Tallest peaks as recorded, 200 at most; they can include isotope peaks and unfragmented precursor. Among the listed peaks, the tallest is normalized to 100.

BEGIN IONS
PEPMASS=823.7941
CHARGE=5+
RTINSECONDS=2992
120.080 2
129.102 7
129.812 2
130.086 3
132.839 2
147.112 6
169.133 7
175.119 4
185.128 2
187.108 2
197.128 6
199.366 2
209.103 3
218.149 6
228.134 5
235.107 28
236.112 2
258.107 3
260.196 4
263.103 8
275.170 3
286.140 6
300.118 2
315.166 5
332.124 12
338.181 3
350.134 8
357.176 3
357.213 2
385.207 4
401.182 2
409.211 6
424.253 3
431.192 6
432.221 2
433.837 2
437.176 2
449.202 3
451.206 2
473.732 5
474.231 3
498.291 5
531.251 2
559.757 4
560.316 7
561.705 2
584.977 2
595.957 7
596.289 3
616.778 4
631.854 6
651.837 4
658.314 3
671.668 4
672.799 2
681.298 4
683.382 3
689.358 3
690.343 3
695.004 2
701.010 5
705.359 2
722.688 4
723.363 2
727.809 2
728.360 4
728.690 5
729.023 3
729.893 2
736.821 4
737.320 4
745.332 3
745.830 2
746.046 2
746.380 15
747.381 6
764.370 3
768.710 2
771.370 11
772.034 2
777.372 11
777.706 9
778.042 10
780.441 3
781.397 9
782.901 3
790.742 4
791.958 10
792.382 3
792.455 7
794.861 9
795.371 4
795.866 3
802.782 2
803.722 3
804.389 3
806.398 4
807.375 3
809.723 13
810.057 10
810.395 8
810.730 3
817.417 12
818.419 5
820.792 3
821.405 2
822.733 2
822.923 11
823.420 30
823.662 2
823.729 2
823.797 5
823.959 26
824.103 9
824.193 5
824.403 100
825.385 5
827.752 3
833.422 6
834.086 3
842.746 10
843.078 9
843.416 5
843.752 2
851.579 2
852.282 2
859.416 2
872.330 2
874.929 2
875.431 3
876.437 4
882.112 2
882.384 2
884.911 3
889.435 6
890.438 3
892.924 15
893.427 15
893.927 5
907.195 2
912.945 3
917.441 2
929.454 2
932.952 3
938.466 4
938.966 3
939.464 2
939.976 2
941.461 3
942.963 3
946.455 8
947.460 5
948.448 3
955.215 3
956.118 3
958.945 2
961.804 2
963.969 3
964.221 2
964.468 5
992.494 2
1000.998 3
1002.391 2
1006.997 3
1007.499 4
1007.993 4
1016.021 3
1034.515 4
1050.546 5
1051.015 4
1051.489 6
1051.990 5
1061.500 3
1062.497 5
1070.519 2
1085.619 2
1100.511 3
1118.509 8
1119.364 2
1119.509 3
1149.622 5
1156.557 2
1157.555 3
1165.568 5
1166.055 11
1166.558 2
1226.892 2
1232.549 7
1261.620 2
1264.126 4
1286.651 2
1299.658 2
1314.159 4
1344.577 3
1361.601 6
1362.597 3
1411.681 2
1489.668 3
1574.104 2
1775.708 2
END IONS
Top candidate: DFSVQIKFPDREENAVHSTEPVVQENGDEAGEGREAK picked at isotope +1
Confidence: 0.65
Also possible: DFSVQIKFPDREEN[Deamidated]AVHSTEPVVQENGDEAGEGREAK 0.20; none of these 0.15
A deamidated peptide is hard to tell from a heavier isotope of the unmodified one.
Source protein: Vigilin (HDLBP, Q00341) | Species: Homo sapiens | Measured neutral mass: 4113.934 Da (M+1 peak)
Explained peaks, taking the likeliest candidate:
235.107: a2
893.427: y17(2+) iso1
892.924: y17(2+)
746.380: y7
809.723: b21(3+)
817.417: y8
332.124: b3-H2O
777.372: b20(3+)
778.042: b20(3+) iso2
842.746: b22(3+)
810.057: b21(3+) iso1
794.861: y15(2+)
843.078: b22(3+) iso1
777.706: b20(3+) iso1
263.103: b2
810.395: b21(3+) iso2
1118.509: y11
350.134: b3
946.455: y9
1232.549: y12
169.133: int. PV-CO
129.102: y1-H2O
560.316: y5
197.128: int. PV
431.192: b4-H2O
409.211: y8(2+)
147.112: y1
747.381: y7 iso1
1361.601: y13
1051.489: y20(2+)
218.149: y2
893.927: y17(2+) iso2
947.460: y9 iso1
1051.990: y20(2+) iso1
818.419: y8 iso1
843.416: b22(3+) iso2
315.166: int. SVQ
228.134: int. VQ
473.732: y9(2+)
1165.568: b20(2+)
1062.497: y10 iso1
728.360: y7-H2O
1007.499: b17(2+) iso1
616.778: y12(2+)
681.298: y13(2+)
671.668: b17(3+)
736.821: y14-NH3(2+)
1007.993: b17(2+) iso2
938.466: b16(2+)
559.757: y11(2+)
737.320: y14-NH3(2+) iso1
258.107: int. QE
1344.577: y13-NH3
948.448: y18-H2O(2+)
1119.509: y11 iso1
810.730: b21(3+) iso3
1061.500: y10
1100.511: y11-H2O
1362.597: y13 iso1
474.231: y9(2+) iso1
803.722: y23(3+)
357.176: int. VQE
938.966: b16(2+) iso1
745.332: y14(2+)
690.343: b6
424.253: int. PVVQ
1489.668: y14
689.358: y6
130.086: y1-NH3
1006.997: b17(2+)
449.202: b4
120.080: imm. F
236.112: a2 iso1
1156.557: b20-H2O(2+)
745.830: y14(2+) iso1
187.108: int. SV
531.251: y10(2+)
939.464: b16(2+) iso2
929.454: b16-H2O(2+)
723.363: b12-NH3(2+)
843.752: b22(3+) iso3

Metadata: Material from Homo sapiens was analysed. Sample conditions: clinical group: histologically normal; time: fetal; material: ovary; extract: basic reversed-phase peptide fractionation; method: basic reversed-phase fractionation, LTQ Orbitrap Elite; fraction: 08. The protein sample was treated with trypsin for digestion. Fragment ions were generated by HCD.